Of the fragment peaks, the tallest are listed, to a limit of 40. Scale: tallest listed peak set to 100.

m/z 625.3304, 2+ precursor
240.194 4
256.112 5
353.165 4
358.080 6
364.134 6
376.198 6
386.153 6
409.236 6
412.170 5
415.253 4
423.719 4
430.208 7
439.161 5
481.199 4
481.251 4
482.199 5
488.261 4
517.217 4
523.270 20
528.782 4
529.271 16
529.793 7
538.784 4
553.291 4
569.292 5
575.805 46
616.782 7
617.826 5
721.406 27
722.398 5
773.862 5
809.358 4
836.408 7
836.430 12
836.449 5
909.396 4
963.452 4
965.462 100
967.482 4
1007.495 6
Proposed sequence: VKE(+57.02)DVVNYAR, about even, 45%; else VK(+57.02)EDVVNYAR, less likely, 25%; else (+57.02)-VKEDVVNYAR, less likely, 15%; else something else, less likely, 15%
The peaks do not settle the modification site.
Source protein: Unconventional myosin-VIIa (Myo7a, P97479) | Residues: 1454-1463 | Measured neutral mass: 1248.646 Da
Labelled peaks for the leading candidate: 575.805 (y9++); 721.406 (y6); 523.270 (y4); 529.271 (b4); 836.430 (y7)

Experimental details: Material from Mus musculus was analysed. Conditions of this sample: method: nanoLC-MS/MS, timsTOF Pro. Protein digestion was performed with trypsin.